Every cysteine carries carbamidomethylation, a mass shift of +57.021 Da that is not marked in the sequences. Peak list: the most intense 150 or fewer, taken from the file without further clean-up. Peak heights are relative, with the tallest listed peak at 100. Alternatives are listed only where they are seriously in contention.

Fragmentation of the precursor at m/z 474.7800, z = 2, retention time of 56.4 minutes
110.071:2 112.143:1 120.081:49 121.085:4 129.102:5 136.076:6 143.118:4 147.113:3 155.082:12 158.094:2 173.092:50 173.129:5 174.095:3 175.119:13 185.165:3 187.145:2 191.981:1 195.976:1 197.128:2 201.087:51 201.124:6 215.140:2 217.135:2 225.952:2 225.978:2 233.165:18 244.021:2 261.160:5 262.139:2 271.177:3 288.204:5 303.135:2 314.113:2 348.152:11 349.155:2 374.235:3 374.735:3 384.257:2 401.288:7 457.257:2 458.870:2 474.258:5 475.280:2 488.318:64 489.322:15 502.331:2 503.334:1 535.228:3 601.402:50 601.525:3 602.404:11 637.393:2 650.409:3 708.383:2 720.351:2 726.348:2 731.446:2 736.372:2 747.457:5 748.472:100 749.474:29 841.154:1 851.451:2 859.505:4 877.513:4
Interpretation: AEFLSLLR [secure]
PTMs: none; Calculated mass: 947.5440 Da; Precursor mass error: +1.5 ppm; Intensity explained: 83%; Cleavages seen: 7 of 7; Observed mass: 947.545 Da
Explained peaks:
120.081 imm. F
121.085 imm. F iso1
158.094 y1-NH3
173.092 a2
173.129 int LS-CO
174.095 a2 iso1
175.119 y1
201.087 b2
201.124 int LS
233.165 int FL-CO
261.160 int FL
271.177 y2-NH3
288.204 y2
348.152 b3
349.155 b3 iso1
384.257 y3-NH3
401.288 y3
488.318 y4
489.322 y4 iso1
601.402 y5
602.404 y5 iso1
731.446 y6-NH3
748.472 y6
749.474 y6 iso1
859.505 y7-H2O
877.513 y7

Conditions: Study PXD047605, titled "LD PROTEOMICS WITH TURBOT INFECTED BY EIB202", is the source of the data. Biological source: Scophthalmus maximus. Sample details: material: liver lipid droplets; time: 48 hours post-injection; treatment: PBS injection (control). The proteins were cleaved with trypsin. Peptides were fragmented with HCD and the spectra were recorded on Q Exactive HF.